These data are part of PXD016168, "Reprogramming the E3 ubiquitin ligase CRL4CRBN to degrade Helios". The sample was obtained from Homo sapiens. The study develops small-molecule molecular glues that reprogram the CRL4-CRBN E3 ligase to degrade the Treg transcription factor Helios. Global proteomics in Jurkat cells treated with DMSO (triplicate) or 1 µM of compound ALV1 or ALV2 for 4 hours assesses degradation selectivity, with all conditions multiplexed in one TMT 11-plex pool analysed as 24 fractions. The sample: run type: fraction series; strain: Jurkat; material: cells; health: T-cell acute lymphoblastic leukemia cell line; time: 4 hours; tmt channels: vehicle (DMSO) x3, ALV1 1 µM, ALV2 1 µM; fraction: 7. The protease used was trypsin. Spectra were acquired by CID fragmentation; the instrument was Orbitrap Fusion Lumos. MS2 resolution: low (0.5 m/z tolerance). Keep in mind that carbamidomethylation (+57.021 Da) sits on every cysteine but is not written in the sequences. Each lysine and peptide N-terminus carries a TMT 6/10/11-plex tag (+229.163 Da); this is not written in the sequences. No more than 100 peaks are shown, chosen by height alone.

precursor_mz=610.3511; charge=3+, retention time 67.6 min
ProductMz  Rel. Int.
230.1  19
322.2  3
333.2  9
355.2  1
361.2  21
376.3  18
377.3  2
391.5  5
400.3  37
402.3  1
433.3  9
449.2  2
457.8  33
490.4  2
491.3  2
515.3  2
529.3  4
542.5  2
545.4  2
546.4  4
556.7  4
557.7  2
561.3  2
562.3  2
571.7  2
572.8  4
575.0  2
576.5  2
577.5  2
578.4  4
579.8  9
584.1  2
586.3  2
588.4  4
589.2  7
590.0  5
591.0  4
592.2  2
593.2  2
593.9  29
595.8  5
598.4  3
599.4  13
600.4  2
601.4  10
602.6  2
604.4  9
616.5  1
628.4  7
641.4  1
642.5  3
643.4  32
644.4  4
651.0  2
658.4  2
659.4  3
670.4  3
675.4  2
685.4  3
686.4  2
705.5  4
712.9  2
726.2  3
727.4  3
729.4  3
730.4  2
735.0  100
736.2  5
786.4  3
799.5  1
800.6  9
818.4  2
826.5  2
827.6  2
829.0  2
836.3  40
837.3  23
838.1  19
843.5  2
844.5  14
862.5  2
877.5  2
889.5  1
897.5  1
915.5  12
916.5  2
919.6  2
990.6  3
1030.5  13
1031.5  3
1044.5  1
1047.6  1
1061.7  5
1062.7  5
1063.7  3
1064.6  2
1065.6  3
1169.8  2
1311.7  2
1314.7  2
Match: MPAVGTEDRPLGK (almost certain)
PTMs: only the fixed ones | Chemical formula: C74[13C]8H139N19[15N]2O23S | Monoisotopic mass: 1828.0282 Da | Share of listed intensity explained: 54% | Bond coverage: 11 of 12 | From protein: Mediator of RNA polymerase II transcription subunit 13-like (MED13L, Q71F56) | Protein positions: 834-846 | Protein's organism: Homo sapiens | Observed mass: 1828.031 Da | Residues whose order the peaks leave open: P2-A3
Peak assignments:
y4++	322.2
a1	333.2
b1	361.2
y1	376.3
y1 M+1	377.3
y5++	400.3
y2	433.3
y6++	457.8
b3	529.3
y3	546.4
y8++	572.8
b9++	593.9
y9++	601.4
parent-H2O+++	604.4
b4	628.4
y4	643.4
y4 M+1	644.4
y10++	651.0
b5	685.4
y12++	735.0
b6	786.4
b7	915.5
b7 M+1	916.5
b8	1030.5
b8 M+1	1031.5